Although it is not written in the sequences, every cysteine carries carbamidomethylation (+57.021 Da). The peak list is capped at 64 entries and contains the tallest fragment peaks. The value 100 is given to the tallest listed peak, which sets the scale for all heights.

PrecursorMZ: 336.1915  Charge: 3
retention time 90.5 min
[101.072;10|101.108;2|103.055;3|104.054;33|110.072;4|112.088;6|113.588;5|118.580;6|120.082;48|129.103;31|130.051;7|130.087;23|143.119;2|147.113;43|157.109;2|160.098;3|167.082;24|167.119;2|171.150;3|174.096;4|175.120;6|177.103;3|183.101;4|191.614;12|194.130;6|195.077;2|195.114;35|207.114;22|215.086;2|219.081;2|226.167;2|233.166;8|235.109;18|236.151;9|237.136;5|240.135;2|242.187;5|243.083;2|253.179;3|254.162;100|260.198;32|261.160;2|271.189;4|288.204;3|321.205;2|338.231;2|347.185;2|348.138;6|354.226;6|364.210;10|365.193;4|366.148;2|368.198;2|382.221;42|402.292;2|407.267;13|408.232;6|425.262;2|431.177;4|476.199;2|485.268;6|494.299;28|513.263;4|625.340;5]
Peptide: RPQMSFLK 99%
Modified residues: none; Chemical formula: C45H75N13O11S; Monoisotopic mass: 1005.5430 Da; Precursor error: +9.6 ppm; Share of listed intensity explained: 79%; Organism: Homo sapiens; Measured neutral mass: 1005.553 Da; Residues the ladder does not order: R1-P2
Peak identities:
  101.07 imm Q
  101.11 imm K
  104.05 imm M
  112.09 imm R-NH3
  118.58 b2-H2O++
  120.08 imm F
  129.10 y1-H2O
  130.09 y1-NH3
  147.11 y1
  183.10 b3-NH3++
  191.61 b3++
  207.11 internal-SF-CO
  219.08 internal-MS
  226.17 a2
  233.17 internal-FL-CO
  235.11 internal-SF
  236.15 b2-H2O
  237.14 b2-NH3
  242.19 y2-H2O
  254.16 b2
  260.20 y2
  261.16 internal-FL
  348.14 internal-MSF-H2O
  354.23 a3
  364.21 b3-H2O
  365.19 b3-NH3
  366.15 internal-MSF
  368.20 y6-H2O++
  382.22 b3
  407.27 y3
  485.27 a4
  494.30 y4
  513.26 b4
  625.34 y5

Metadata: The biological source of the sample is Homo sapiens. Sample conditions: material: cell line; strain: TYKNU. Proteins were cut into peptides with trypsin. Fragmentation | HCD.